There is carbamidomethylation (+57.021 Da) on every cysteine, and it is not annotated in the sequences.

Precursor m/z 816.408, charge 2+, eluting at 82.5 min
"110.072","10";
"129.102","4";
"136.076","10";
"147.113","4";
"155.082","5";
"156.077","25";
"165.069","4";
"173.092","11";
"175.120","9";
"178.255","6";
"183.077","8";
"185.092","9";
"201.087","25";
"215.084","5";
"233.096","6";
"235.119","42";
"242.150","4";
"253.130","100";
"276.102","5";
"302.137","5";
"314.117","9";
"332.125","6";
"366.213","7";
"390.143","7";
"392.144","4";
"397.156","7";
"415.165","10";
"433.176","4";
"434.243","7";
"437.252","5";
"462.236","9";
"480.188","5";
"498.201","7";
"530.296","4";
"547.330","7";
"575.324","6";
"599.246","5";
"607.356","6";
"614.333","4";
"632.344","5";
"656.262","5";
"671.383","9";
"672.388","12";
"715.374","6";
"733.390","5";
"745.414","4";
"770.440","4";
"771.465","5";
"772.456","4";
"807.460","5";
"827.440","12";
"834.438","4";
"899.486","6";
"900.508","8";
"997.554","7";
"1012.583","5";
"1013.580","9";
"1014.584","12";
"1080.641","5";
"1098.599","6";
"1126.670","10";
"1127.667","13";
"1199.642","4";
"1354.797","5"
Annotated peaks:
mz,ion
156.077,y1 +H
253.130,y2 +P
366.213,y3 +I
437.252,y4 +A
607.356,y6 +GI
827.440,y8 +GY
997.554,y10 +GI
1098.599,y11 +T
1199.642,y12 +T
201.087,b2 +EA
332.125,b3 +M
433.176,b4 +T
235.119,y2-H2O
183.077,b2-H2O
314.117,b3-H2O
415.165,b4-H2O
173.092,a2
215.084,int. MT-H2O
233.096,int. MT
242.150,int. GIA
110.072,imm. H
136.076,imm. Y
Best match: EAMTTTGIGYGIAIPH, 99%
PTMs: none; Elemental formula: C72H114N18O23S; Monoisotopic mass: 1630.8025 Da; Matched intensity: 55%; Precursor neutral mass: 1630.801 Da

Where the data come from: The origin of the sample is Moorella thermoacetica ATCC 39073. Conditions of this sample: strain: ATCC 39073. Enzymatic digestion was performed using trypsin. Spectra were acquired by HCD fragmentation; the instrument was Orbitrap Fusion Lumos.